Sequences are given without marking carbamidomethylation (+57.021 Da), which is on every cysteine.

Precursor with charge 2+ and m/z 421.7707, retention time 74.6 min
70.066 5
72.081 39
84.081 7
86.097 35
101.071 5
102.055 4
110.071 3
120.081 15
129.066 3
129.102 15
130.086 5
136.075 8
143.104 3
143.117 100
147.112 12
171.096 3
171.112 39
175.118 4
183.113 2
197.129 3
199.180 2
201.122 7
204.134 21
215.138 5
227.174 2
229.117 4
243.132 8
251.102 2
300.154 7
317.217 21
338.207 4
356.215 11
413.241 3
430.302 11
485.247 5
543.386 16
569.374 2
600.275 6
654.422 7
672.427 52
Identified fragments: y(1) (147.112); y(3) (317.217); y(4) (430.302); y(5) (543.386); y(6) (672.427); b(2) (171.112); b(3) (300.154); b(4) (413.241); y(1)-18 (129.102); y(1)-17 (130.086); y(6)-18 (654.422); a(2) (143.117); internal-LI-28 (199.180); internal-VE-28 (201.122); internal-EL-28 (215.138); internal-LI (227.174); internal-VE (229.117); internal-EL (243.132); internal-ELI-18 (338.207); internal-ELI (356.215); immonium V (72.081); immonium K-17 (84.081); immonium L/I (86.097); immonium E (102.055)
Assignment: AVELIAVK, probability 99%
Elemental formula: C39H71N9O11
Monoisotopic mass: 841.5273 Da
Error: -0.5 ppm
Backbone bonds with an ion: 5 of 7
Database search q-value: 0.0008
Measured neutral mass: 841.527 Da
Residues whose order the peaks leave open: A1-V2, A6-V7

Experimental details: The sample was digested using trypsin. Spectra were acquired by HCD fragmentation; the instrument was Q Exactive HF.